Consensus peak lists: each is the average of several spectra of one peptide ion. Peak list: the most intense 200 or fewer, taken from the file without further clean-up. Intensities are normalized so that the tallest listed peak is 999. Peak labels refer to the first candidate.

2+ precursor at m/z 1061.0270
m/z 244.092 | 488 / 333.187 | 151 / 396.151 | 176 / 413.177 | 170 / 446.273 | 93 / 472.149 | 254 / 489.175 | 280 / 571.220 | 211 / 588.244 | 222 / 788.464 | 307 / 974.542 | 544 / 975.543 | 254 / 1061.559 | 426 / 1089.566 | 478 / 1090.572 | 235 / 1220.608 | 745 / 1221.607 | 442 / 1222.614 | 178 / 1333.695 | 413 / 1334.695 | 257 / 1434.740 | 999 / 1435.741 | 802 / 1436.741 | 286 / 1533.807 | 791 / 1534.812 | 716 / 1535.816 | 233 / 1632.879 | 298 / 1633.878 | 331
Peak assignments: 333.19 [y3 +SAR], 446.27 [y4 +L], 788.46 [y8], 974.54 [y9 +W], 1089.57 [y10 +D], 1220.61 [y11 +M], 1333.70 [y12 +L], 1434.74 [y13 +T], 1533.81 [y14 +V], 1632.88 [y15 +V], 489.18 [b5], 588.24 [b6 +V], 472.15 [b5-NH3], 571.22 [b6-NH3], 244.09 [internal N(+0.98)AG], 975.54 [y9 13C], 1090.57 [y10 13C], 1221.61 [y11 13C], 1222.61 [y11 13C2], 1334.70 [y12 13C], 1435.74 [y13 13C], 1436.74 [y13 13C2], 1534.81 [y14 13C], 1535.82 [y14 13C2], 1633.88 [y15 13C]
Possible peptides:
1. NN(+0.98)AGMVVTLMDWGATLLSAR	probable, 95%
2. N(+0.98)NAGMVVTLMDWGATLLSAR	outside chance, 5%
The fragments leave the site open.
Modified residues: deamidation on N2
Chemical formula: C91H149N25O29S2
Theoretical neutral mass: 2120.0394 Da
From protein: Aldose 1-epimerase (galM, P0A9C3)
Location: 22-41
Order not fixed by the main ion series: N1-M5, G13-L16, S18-R20

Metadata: Sample origin: Escherichia coli. Precursor fragmentation: HCD.